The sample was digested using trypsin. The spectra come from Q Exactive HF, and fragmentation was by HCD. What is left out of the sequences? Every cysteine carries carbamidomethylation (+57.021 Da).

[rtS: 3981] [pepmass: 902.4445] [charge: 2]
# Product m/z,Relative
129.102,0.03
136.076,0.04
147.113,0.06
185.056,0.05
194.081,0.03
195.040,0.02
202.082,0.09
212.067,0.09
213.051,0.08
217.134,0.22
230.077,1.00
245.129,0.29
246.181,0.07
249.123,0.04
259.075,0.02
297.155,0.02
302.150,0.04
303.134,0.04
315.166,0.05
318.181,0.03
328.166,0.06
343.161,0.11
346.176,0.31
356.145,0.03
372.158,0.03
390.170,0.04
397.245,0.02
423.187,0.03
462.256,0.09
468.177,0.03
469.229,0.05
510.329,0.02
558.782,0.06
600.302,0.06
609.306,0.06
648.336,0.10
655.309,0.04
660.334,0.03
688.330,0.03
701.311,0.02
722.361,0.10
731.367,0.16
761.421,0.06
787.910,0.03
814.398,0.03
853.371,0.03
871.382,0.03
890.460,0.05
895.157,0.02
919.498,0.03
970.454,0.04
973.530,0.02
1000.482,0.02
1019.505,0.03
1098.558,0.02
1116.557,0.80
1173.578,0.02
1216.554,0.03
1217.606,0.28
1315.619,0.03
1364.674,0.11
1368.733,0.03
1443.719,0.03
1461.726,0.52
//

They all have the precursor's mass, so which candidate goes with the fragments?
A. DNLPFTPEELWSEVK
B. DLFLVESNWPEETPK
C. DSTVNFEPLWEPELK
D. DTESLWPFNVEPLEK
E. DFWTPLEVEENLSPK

Final answer: A, DNLPFTPEELWSEVK. Count the b and y ions that match: 18 for A, 4 for B, 1 for C, 1 for D and 1 for E.

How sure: very high, 99%
Ions assigned: y(1)-H2O = 129.102, y(1) = 147.113, a(2) = 202.082, b(2)-H2O = 212.067, b(2)-NH3 = 213.051, internal PF-CO = 217.134, b(2) = 230.077, internal PF = 245.129, y(2) = 246.181, internal FT = 249.123, a(3) = 315.166, internal PFT-H2O = 328.166, b(3) = 343.161, internal PFT = 346.176, internal PEE = 356.145, b(4)-NH3 = 423.187, y(4) = 462.256, internal PEEL = 469.229, y(9)²⁺ = 558.782, y(10)-H2O²⁺ = 600.302, y(10)²⁺ = 609.306, y(5) = 648.336, internal PEELW = 655.309, a(6) = 660.334, b(6) = 688.330, internal PFTPEE = 701.311, y(12)-H2O²⁺ = 722.361, y(12)²⁺ = 731.367, y(6) = 761.421, y(13)²⁺ = 787.910, y(7) = 890.460, y(8) = 1019.505, y(9) = 1116.557, y(10) = 1217.606, y(11) = 1364.674, y(12)-H2O = 1443.719, y(12) = 1461.726